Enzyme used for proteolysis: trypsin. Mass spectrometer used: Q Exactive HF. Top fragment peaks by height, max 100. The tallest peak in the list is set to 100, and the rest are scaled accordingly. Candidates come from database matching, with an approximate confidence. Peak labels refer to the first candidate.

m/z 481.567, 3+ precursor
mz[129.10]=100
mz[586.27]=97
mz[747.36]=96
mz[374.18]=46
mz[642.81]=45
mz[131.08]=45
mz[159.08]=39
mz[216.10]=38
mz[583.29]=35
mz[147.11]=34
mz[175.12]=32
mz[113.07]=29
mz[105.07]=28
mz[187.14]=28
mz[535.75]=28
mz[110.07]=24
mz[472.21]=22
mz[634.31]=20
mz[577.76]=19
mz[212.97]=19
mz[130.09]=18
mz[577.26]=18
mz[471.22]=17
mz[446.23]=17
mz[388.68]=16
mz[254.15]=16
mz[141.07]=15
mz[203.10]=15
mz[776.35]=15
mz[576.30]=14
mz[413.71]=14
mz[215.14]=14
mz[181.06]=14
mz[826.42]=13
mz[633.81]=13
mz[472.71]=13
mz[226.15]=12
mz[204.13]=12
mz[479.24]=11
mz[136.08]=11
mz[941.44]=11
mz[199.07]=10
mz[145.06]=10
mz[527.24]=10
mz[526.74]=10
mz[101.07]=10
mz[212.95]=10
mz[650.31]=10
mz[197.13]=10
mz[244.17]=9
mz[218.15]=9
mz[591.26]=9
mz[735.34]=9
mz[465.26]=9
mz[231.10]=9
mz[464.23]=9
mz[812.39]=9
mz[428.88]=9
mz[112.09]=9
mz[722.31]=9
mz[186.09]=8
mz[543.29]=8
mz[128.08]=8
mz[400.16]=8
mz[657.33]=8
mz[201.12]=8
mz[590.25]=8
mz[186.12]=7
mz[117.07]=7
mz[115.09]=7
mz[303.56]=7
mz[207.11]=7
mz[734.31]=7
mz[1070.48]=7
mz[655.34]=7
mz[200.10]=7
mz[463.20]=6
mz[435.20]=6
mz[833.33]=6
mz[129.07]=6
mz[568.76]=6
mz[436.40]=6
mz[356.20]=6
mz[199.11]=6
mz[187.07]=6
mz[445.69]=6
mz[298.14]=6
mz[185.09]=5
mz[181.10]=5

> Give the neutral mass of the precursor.
That works out to 1441.679 Da: (m/z − 1.00728) × 3.

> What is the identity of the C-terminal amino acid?
Lysine, symbol K.

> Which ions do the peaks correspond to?
m/z 147.11: y_1 +K
m/z 218.15: y_2 +A
m/z 446.23: y_4 +NN
m/z 583.29: y_5 +H
m/z 356.20: y_6^2 +K
m/z 826.42: y_7 +D
m/z 413.71: y_7^2
m/z 941.44: y_8 +D
m/z 471.22: y_8^2
m/z 1070.48: y_9 +E
m/z 535.75: y_9^2
m/z 586.27: y_10^2 +T
m/z 642.81: y_11^2 +L
m/z 428.88: y_11^3
m/z 159.08: b_2 +GT
m/z 129.10: y_1-18
m/z 130.09: y_1-17
m/z 201.12: y_2-17
m/z 526.74: y_9-18^2
m/z 527.24: y_9-17^2
m/z 577.26: y_10-18^2
m/z 577.76: y_10-17^2
m/z 633.81: y_11-18^2
m/z 141.07: b_2-18
m/z 254.15: b_3-18
m/z 131.08: a_2
m/z 244.17: a_3
m/z 110.07: immonium H
m/z 634.31: y_11-18^2 M+1

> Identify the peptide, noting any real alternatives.
GTLTEDDKHNNAK
Confidence in the match: 99%